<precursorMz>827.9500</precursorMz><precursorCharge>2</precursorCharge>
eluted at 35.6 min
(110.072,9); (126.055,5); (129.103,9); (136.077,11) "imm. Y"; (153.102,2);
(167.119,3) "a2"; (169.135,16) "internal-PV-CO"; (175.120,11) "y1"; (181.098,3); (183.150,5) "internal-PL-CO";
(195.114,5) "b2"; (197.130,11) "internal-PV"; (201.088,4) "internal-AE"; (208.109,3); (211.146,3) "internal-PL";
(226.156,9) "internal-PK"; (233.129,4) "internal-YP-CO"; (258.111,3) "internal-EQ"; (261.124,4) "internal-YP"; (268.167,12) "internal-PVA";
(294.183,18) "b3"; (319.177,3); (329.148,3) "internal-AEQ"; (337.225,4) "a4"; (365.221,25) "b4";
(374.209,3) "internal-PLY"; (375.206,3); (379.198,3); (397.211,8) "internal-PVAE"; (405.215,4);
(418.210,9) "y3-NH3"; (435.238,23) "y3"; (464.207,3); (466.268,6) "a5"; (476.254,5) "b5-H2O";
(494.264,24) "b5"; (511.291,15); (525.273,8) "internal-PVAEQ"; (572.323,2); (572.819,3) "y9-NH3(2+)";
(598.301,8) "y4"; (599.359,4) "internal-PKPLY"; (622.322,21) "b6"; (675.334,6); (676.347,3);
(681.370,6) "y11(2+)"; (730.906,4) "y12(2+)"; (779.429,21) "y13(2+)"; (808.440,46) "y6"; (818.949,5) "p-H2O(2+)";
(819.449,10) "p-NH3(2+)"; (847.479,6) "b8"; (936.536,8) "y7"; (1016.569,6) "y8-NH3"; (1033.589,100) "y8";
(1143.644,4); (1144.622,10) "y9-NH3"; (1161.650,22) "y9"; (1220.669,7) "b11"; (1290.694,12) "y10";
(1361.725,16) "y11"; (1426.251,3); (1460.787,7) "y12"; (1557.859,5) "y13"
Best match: PPVAEQPKPLYPYR, probable, 90%
Molecular formula: C79H119N19O20
Monoisotopic mass: 1653.8879 Da
Mass error: -1.5 ppm
Protein match: Centrosomal protein of 76 kDa (CEP76, Q8TAP6)
Location: 441-454
Taxon: Homo sapiens

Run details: Taxon: Homo sapiens. Fragmentation was done with HCD.